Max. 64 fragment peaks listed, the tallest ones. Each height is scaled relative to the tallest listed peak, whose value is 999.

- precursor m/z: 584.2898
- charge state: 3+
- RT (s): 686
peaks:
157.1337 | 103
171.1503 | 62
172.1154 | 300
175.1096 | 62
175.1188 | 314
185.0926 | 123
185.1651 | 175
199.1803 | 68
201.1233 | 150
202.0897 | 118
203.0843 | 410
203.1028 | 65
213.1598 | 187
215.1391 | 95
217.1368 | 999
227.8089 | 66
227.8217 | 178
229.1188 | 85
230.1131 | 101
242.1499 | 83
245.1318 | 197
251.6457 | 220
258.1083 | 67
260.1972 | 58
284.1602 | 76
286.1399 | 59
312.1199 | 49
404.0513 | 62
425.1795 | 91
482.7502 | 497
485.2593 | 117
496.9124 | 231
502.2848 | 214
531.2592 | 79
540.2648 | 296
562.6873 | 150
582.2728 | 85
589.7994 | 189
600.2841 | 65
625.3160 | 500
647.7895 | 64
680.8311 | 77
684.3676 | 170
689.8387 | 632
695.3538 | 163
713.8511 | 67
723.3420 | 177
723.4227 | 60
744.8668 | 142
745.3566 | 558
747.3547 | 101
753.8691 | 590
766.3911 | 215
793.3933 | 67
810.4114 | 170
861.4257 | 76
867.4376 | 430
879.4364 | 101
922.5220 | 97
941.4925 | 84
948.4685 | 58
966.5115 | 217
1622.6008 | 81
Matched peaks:
a2	217.1368
y12++	689.8387
y13++	753.8691
y13-NH3++	745.3566
y11++	625.3160
y8++	482.7502
y1	175.1188
y9++	540.2648
y4++	251.6457
y4	502.2848
b2	245.1318
y10++	589.7994
y14++	810.4114
internal-SL	201.1233
y13-H2O++	744.8668
y4-NH3	485.2593
y6-NH3	747.3547
internal-QE-CO	230.1131
internal-LQ	242.1499
y9-H2O++	531.2592
y12-H2O++	680.8311
internal-QE	258.1083
y5-NH3	600.2841
internal-AVD	286.1399
Top hit: MLQEAVDSLFDNGRR
Confidence: 99%
Formula: C73H119N23O25S | Calculated mass: 1749.8468 Da | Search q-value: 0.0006 | Observed mass: 1749.848 Da
Likely co-fragmented peptide: TTVTAIEMFR, 2+, precursor 584.81. Ions: b2 203.1028, y4 582.2728, y5 695.3538, y6 766.3911, y7 867.4376, y8 966.5115

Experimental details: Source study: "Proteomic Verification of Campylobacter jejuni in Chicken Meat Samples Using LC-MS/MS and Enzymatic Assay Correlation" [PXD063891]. Sample conditions: material: bacterial colonies isolated from retail chicken meat; medium: selective agar, microaerobic, 37 °C; extract: whole-cell lysate, in-gel trypsin digest. Proteins were subjected to digestion with trypsin. Instrument: Orbitrap Exploris 240.